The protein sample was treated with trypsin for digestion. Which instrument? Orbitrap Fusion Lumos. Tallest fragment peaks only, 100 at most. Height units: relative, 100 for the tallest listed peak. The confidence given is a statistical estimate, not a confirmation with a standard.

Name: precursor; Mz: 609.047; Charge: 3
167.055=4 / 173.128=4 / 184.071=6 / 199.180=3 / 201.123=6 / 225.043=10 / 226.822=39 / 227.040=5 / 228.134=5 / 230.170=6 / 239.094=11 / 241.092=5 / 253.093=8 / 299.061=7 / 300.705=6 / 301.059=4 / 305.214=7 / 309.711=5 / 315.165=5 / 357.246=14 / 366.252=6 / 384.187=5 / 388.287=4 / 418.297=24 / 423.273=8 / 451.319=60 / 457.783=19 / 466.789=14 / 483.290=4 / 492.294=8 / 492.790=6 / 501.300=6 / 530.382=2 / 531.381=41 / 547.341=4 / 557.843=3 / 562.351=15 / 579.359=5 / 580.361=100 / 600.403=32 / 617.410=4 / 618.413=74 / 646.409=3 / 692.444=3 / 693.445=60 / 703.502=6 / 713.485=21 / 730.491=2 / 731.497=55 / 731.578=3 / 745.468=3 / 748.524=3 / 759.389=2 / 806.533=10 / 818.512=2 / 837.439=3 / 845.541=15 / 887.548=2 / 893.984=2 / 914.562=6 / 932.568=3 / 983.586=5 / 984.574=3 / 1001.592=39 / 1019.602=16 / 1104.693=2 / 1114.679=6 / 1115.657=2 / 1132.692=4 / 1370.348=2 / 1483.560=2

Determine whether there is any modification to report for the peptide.
Yep: a TMTpro tag on the N-terminus and a TMTpro tag on K11.

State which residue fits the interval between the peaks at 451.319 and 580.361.
Here the gap is 129.042, a match for glutamate (E) with its residue mass of 129.043.

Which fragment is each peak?
451.319 = y1 +K[TMTpro], 580.361 = y2 +E, 693.445 = y3 +I, 806.533 = y4 +L, 418.297 = b1 +[TMTpro]-L, 531.381 = b2 +I, 618.413 = b3 +S, 731.497 = b4 +I, 845.541 = b5 +N, 932.568 = b6 +S, 1019.602 = b7 +S, 1132.692 = b8 +L, 562.351 = y2-18, 600.403 = b3-18, 713.485 = b4-18, 914.562 = b6-18, 1001.592 = b7-18, 1114.679 = b8-18, 1115.657 = b8-17, 703.502 = a4, 1104.693 = a8, 173.128 = IS-28 internal, 201.123 = IS internal, 228.134 = IN internal, 315.165 = SIN internal, 305.214 = cleaved tag

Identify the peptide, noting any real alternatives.
[TMTpro]-LISINSSLIEK[TMTpro] (prob. 99%)

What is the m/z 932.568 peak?
m/z: 932.568 | Ion: b6 | Description: the first 6 residues (LISINS), charge 1+

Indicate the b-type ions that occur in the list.
b1, b2, b3, b4, b5, b6, b7 and b8.

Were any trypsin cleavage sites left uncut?
No site was missed.